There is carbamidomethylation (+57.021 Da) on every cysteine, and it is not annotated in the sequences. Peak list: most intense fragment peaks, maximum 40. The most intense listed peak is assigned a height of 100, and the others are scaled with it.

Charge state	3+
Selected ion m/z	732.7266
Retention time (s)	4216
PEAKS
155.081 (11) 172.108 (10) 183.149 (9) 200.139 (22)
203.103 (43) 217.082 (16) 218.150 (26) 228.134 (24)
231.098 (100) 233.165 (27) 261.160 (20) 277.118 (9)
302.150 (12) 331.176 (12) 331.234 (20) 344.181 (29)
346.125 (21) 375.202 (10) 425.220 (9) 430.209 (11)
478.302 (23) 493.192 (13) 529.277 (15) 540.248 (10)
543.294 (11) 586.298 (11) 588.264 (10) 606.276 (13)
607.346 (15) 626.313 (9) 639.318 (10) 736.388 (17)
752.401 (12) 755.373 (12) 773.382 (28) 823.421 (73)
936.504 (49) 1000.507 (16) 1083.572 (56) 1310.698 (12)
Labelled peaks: y2 (218.150), y3 (331.234), y4 (478.302), y5 (607.346), y6 (736.388), y7 (823.421), y8 (936.504), y9 (1083.572), y11 (1310.698), b2 (231.098), b3 (344.181), b7 (626.313), b8 (773.382), b10 (1000.507), y2-H2O (200.139), b8-H2O (755.373), a2 (203.103), internal-GP (155.081), internal-SE (217.082), internal-IN (228.134), internal-FI-CO (233.165), internal-FI (261.160), internal-EF (277.118), internal-PGF (302.150), internal-SEE (346.125), internal-FIN (375.202), internal-SEEF (493.192), internal-PGFIN (529.277)
Proposed sequence: TEIAGPGFINIFLSEEFLAK
Match probability: 99%
Modified residues: none
Calculated monoisotopic mass: 2195.1514 Da
Error: +3.0 ppm
Bond coverage: 14 of 19
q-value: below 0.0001
Protein: Arginine--tRNA ligase (argS, B6EI57)
Position in protein: 75-94
Organism: Aliivibrio salmonicida
Neutral mass: 2195.158 Da
Order not shown by the fragments: T1-E2, A4-G7, A19-K20

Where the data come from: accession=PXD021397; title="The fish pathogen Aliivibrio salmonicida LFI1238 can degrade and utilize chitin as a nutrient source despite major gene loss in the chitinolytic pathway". Taxon: Aliivibrio salmonicida LFI1238. Sample conditions: strain: LFI1238; medium: minimal medium with 1% beta-chitin as sole carbon source; time: mid-exponential phase. Digestion of the proteins employed trypsin. Fragmentation: HCD; instrument: Q Exactive.